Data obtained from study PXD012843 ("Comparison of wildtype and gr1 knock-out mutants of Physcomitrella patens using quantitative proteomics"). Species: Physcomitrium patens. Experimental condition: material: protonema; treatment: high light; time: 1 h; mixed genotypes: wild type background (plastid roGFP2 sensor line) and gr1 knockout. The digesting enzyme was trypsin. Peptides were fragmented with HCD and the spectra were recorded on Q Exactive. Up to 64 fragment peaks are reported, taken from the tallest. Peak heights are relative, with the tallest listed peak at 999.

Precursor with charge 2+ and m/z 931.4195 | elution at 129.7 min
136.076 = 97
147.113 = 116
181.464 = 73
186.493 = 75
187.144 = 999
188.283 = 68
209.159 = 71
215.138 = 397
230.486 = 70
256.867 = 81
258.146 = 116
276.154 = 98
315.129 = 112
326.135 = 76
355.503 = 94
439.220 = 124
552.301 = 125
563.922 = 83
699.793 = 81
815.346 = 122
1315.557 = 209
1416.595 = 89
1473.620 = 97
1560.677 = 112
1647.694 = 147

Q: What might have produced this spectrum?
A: TLSSGTGDFDEAELYEK (99%)

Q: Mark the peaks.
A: 147.113 is y_1; 276.154 is y_2; 439.220 is y_3; 552.301 is y_4; 1315.557 is y_11; 1416.595 is y_12; 1473.620 is y_13; 1560.677 is y_14; 1647.694 is y_15; 215.138 is b_2; 258.146 is y_2-H2O; 699.793 is y_12-H2O^2; 815.346 is y_15-H2O^2; 187.144 is a_2; 136.076 is Y immonium

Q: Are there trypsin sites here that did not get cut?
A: Zero.

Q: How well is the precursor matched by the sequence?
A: From the calculated m/z, 931.4205, an error of -1.1 ppm follows.

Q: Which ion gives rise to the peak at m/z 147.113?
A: The identity of the m/z 147.113 peak is y_1: the last residue (K), charge 1+.

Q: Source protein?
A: Uncharacterized protein (LOC112291350, A0A2K1JH71), residues 890 to 906 (other genes whose proteins hold it: 2).